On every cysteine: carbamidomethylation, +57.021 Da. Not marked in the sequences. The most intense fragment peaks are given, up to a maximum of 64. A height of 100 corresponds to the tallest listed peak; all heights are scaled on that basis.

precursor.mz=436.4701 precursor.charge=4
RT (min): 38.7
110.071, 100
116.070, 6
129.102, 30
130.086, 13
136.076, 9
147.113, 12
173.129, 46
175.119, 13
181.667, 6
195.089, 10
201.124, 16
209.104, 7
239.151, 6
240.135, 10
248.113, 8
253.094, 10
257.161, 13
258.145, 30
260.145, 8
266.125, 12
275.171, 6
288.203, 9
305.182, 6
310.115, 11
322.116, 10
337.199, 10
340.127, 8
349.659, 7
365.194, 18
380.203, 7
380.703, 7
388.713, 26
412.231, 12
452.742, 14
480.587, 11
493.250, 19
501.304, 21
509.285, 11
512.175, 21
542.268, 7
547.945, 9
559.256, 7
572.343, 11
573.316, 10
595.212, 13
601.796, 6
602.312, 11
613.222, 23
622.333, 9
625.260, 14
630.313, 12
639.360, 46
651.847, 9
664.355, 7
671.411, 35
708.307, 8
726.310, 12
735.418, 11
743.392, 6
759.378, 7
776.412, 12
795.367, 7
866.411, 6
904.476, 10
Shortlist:
* TSDHGDLLGAHGGLHQK	0.99
Modified residues: none
Monoisotopic mass: 1741.8496 Da
Precursor mass error: +1.0 ppm
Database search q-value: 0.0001
Protein match: Possible hydrolase (atsF, Q6MX15)
Protein's organism: Mycobacterium tuberculosis
Precursor neutral mass: 1741.851 Da
Fragment assignments: 110.071 is immonium H | 129.102 is y1-H2O+ | 130.086 is y1-NH3+ | 147.113 is y1+ | 195.089 is internal HG | 209.104 is internal AH | 253.094 is internal DH | 257.161 is y2-H2O+ | 258.145 is y2-NH3+ | 266.125 is internal HQ | 275.171 is y2+ | 310.115 is internal DHG | 322.116 is internal SDH-H2O | 340.127 is internal SDH | 365.194 is internal HGGL | 380.203 is y7-NH3++ | 388.713 is y7++ | 412.231 is y3+ | 452.742 is y9++ | 480.587 is y14+++ | 509.285 is y10++ | 547.945 is y16+++ | 595.212 is b6-H2O+ | 613.222 is b6+ | 622.333 is y6-NH3+ | 639.360 is y6+ | 651.847 is y13++ | 708.307 is b7-H2O+ | 726.310 is b7+ | 759.378 is y7-NH3+ | 776.412 is y7+ | 904.476 is y9+

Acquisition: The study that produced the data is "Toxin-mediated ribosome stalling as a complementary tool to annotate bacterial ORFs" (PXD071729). The sample under study is from Mycobacterium tuberculosis H37Rv. The peptides result from digestion with trypsin. MS instrument: Orbitrap Eclipse.